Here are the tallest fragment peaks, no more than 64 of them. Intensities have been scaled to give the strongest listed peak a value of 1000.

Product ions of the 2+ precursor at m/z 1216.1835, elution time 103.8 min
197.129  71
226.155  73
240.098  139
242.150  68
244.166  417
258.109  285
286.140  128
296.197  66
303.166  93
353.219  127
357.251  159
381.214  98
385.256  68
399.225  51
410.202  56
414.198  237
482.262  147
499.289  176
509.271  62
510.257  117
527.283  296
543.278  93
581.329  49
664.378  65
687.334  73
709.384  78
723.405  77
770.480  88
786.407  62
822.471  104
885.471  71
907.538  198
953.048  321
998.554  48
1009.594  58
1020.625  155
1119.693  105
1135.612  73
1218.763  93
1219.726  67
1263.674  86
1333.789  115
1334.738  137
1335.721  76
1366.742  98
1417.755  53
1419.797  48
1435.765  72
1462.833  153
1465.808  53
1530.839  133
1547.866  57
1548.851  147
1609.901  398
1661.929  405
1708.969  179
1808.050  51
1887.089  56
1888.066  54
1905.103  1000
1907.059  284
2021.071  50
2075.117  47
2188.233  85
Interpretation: GVEQLPVVFEDVVLHQATILPK
Match probability: 99%
PTMs: none | Chemical formula: C113H183N27O32 | Theoretical neutral mass: 2430.3522 Da | Precursor error: +0.1 ppm | Share of listed intensity explained: 65% | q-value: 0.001 | Species: Homo sapiens | Observed mass: 2430.352 Da | Peptide ends: one end was not made by the enzyme
Explained peaks: 1905.103 y(17); 244.166 y(2); 1609.901 y(14); 953.048 y(17)^2; 527.283 b(5); 258.109 internal EQ; 414.198 b(4); 907.538 y(8); 1708.969 y(15); 499.289 a(5); 357.251 y(3); 1020.625 y(9); 1462.833 y(13); 240.098 internal EQ-18; 286.140 b(3); 510.257 b(5)-17; 1333.789 y(12); 1119.693 y(10); 822.471 b(8); 1218.763 y(11); 770.480 y(7); 723.405 b(7); 687.334 internal PVVFED; 226.155 y(2)-18; 197.129 internal PV; 242.150 internal QL; 296.197 internal PVV; 509.271 b(5)-18; 1009.594 y(18)^2; 1887.089 y(17)-18; 1888.066 y(17)-17; 1808.050 y(16); 2075.117 b(19)

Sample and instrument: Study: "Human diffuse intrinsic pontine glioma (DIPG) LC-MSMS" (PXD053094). Organism of origin: Homo sapiens. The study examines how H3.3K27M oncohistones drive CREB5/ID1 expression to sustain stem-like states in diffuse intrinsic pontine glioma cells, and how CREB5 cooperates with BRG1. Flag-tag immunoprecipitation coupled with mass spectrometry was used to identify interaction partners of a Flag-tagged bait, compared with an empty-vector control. Sample conditions: material: anti-Flag immunoprecipitate from whole-cell lysate; extract: Flag affinity pull-down, SDS-PAGE gel bands. The proteins underwent trypsin digestion. The instrument in this experiment was Q Exactive HF; ions were fragmented by HCD.